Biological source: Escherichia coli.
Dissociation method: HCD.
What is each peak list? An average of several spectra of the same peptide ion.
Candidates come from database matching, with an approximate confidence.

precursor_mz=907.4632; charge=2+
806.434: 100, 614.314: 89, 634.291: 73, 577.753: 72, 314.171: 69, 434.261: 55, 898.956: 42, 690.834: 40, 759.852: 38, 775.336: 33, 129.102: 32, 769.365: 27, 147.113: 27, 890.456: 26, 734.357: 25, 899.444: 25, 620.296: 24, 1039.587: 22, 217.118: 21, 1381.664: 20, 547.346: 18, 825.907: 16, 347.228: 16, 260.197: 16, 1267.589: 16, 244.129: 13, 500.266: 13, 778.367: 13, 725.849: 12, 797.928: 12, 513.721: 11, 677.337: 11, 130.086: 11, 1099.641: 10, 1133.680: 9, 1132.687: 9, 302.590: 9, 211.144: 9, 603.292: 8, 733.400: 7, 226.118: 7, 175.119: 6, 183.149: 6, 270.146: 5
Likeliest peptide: SDFPRGDHNQLISSIK
Assignment confidence: 99%
Modified residues: none; Molecular formula: C78H124N24O26; Share of listed intensity explained: 63%; Backbone bonds with an ion: 10 of 15; Protein match: Hydroxyacylglutathione hydrolase GloC (gloC, P75849); Species: Escherichia coli; Residues the ladder does not order: S1-D2, F3-R5, G6-D7, H8-N9
Interpreted peaks: 129.102 = y1-H2O, 130.086 = y1-NH3, 147.113 = y1, 260.197 = y2, 347.228 = y3, 434.261 = y4, 513.721 = b9^2, 547.346 = y5, 577.753 = b10^2, 603.292 = b5, 634.291 = b11^2, 690.834 = b12^2, 725.849 = b13-NH3^2, 734.357 = b13^2, 769.365 = b14-NH3^2, 775.336 = b7, 797.928 = y14-NH3^2, 806.434 = y14^2, 825.907 = b15-NH3^2, 898.956 = p-NH3^2, 899.444 = p-NH3^2+i, 1039.587 = y9, 1267.589 = b11